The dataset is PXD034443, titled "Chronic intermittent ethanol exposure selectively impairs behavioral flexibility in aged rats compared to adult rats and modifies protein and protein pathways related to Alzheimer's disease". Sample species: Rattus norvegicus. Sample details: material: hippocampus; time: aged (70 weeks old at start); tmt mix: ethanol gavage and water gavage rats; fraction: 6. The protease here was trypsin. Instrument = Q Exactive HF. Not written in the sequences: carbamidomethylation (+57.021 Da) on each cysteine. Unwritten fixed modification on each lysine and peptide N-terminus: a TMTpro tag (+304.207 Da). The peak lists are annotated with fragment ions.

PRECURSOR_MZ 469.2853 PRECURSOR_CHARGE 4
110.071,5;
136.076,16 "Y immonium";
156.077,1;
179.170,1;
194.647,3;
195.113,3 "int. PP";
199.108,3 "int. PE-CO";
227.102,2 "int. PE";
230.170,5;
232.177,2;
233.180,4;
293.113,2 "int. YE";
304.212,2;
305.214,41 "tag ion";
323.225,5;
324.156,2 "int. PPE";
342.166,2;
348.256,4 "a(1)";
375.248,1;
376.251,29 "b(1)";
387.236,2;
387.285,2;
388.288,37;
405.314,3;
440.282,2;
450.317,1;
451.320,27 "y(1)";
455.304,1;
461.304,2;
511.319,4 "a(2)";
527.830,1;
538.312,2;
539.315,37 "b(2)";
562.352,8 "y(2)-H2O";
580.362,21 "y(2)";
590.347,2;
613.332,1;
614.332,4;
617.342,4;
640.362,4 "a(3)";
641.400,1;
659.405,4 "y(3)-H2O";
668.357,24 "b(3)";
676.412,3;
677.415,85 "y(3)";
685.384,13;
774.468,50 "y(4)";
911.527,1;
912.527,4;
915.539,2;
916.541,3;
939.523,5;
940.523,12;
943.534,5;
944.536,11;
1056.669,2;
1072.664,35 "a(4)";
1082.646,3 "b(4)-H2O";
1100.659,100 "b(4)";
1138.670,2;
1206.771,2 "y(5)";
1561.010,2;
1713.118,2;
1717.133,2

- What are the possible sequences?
  AYEKPPEK
ID confidence: high

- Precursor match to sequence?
  That is an error of -0.5 ppm, since the calculated m/z is 469.2855.

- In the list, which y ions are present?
  y1, y2, y3, y4 and y5.

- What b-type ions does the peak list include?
  b1, b2, b3 and b4.